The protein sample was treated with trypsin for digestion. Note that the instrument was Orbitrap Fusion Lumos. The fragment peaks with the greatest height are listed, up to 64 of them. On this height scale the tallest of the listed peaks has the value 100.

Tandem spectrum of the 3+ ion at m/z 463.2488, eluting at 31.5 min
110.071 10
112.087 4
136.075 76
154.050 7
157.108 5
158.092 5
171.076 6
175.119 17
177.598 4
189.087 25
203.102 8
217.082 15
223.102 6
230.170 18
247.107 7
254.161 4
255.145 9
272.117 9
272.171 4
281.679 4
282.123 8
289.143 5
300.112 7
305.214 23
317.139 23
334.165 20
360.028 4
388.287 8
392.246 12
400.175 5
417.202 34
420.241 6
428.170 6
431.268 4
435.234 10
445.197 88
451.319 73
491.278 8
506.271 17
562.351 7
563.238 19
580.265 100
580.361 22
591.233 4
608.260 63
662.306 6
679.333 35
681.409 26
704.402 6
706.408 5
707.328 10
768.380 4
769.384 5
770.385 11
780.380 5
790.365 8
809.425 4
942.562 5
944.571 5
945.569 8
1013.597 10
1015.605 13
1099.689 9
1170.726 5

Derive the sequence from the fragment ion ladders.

Precursor neutral mass is 1386.725 Da (m/z 463.2488, charge state 3+).

y series read C-terminus first; origin at water plus a proton (19.018):
y1 451.319: +432.301 = K(+304.21)
y2 580.361: +129.042 = E
y3 681.409: +101.048 = T
MH+ - last y ion: 706.32 = unidentified residues

b series read N-terminus first; origin at a proton (1.007):
b2 317.139: +316.132 = a mass that would fit C(+57.02) + R
b3 445.197: +128.058 = Q
b4 608.260: +163.063 = Y
b5 707.328: +99.068 = V
End of the b ladder to MH+ - H2O: 662.39 = unidentified residues

The steps fix [316.132]QYVTEK(tmtpro), where a mass stands for residues that they leave open.

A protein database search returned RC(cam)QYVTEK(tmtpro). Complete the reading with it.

316.132 Da is RC(cam), whose residues add up to 316.132.
Whole peptide: calculated 1386.725 Da, measured 1386.725.

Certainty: 0.99
Interpreted peaks: 451.32 (y1) | 580.36 (y2) | 681.41 (y3) | 317.14 (b2) | 445.20 (b3) | 223.10 (b3^2) | 608.26 (b4) | 707.33 (b5) | 562.35 (y2-18) | 281.68 (y2-18^2) | 300.11 (b2-17) | 428.17 (b3-17) | 591.23 (b4-17) | 790.37 (b6-18) | 289.14 (a2) | 417.20 (a3) | 580.27 (a4) | 679.33 (a5) | 112.09 (imm. R-17) | 136.08 (imm. Y) | 305.21 (tag ion)